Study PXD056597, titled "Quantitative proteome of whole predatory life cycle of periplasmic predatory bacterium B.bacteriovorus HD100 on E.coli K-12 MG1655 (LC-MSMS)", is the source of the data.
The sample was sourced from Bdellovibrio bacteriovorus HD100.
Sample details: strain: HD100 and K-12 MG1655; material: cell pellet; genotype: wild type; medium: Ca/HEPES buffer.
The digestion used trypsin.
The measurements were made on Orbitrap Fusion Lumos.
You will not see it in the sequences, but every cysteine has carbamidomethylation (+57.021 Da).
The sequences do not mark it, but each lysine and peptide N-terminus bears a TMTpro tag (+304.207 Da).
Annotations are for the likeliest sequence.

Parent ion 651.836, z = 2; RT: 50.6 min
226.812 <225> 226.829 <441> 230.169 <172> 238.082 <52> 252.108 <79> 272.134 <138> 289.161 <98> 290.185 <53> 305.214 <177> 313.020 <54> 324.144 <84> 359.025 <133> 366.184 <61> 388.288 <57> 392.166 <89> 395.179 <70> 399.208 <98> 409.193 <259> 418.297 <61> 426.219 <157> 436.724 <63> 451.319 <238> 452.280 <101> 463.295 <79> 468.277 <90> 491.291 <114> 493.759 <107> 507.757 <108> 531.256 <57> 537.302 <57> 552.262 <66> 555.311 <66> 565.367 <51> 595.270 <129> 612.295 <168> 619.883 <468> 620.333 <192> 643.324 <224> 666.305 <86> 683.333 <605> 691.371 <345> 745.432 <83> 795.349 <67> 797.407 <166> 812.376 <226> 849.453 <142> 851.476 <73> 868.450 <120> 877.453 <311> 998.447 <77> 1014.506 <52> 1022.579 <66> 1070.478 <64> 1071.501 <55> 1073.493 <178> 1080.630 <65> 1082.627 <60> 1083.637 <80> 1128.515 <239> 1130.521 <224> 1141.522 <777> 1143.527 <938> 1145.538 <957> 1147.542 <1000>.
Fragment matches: 289.161 is y2 +NR | 426.219 is y3 +H | 612.295 is y4 +W | 683.333 is y5 +A | 812.376 is y6 +E | 491.291 is b1 +W | 620.333 is b2 +E | 691.371 is b3 +A | 877.453 is b4 +W | 1014.506 is b5 +H | 507.757 is b5++ | 272.134 is y2-NH3 | 409.193 is y3-NH3 | 595.270 is y4-NH3 | 666.305 is y5-NH3 | 795.349 is y6-NH3 | 463.295 is a1 | 849.453 is a4 | 643.324 is p-NH3++ | 395.179 is internal AWH | 305.214 is cleaved tag
Likeliest peptide: WEAWHNR
Chance of being right: 0.99
Explained intensity: 31%; Backbone bonds with an ion: 5 of 6; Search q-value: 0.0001; Species: Bdellovibrio bacteriovorus